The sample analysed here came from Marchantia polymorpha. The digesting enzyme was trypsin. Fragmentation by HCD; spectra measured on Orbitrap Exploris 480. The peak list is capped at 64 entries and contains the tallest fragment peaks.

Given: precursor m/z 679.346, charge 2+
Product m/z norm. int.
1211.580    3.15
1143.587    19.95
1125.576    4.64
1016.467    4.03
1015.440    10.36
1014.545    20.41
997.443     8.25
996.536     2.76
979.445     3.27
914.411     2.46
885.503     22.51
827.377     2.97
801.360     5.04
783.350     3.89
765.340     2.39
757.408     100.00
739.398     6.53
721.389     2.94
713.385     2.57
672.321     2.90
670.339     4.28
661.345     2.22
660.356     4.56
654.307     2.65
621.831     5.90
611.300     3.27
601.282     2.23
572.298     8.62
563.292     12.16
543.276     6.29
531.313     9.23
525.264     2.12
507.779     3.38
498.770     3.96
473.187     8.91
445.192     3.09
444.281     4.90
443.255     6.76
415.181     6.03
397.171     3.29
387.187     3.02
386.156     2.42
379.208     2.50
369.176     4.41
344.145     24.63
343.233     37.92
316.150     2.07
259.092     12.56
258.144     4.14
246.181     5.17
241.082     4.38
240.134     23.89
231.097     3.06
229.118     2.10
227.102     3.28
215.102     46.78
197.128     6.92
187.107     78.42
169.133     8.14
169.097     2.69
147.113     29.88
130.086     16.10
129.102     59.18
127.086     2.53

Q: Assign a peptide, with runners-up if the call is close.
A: DVEEKPESTPVK 0.99

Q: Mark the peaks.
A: 129.102 y1-H2O, 130.086 y1-NH3, 147.113 y1, 169.133 int PV-CO, 187.107 a2, 197.128 int PV, 215.102 b2, 227.102 int PE, 229.118 int VE, 231.097 int EE-CO, 240.134 int EK-H2O, 241.082 int EE-H2O, 246.181 y2, 258.144 int EK, 259.092 int EE, 316.150 a3, 343.233 y3, 344.145 b3, 369.176 int EEK-H2O, 379.208 y7++, 387.187 int EEK, 415.181 int PEST, 443.255 y8++, 444.281 y4, 445.192 a4, 473.187 b4, 498.770 y9-H2O++, 507.779 y9++, 531.313 y5, 563.292 y10-H2O++, 572.298 y10++, 601.282 b5, 611.300 int PESTPV, 621.831 y11++, 660.356 y6, 670.339 p-H2O++, 739.398 y7-H2O, 757.408 y7, 827.377 b7, 885.503 y8, 914.411 b8, 996.536 y9-H2O, 997.443 b9-H2O, 1014.545 y9, 1125.576 y10-H2O, 1143.587 y10, 1211.580 b11

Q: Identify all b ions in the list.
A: b2, b3, b4, b5, b7, b8 and b11.

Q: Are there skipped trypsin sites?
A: None were missed.

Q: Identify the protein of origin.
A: Srp40 C-terminal domain-containing protein (Mp_7g14560, A0AAF6BZL0), residues 662 to 673 (not unique: other genes encoding it, 1).

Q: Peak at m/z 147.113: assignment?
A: The m/z 147.113 peak is y1, meaning the last residue (K), charge 1+.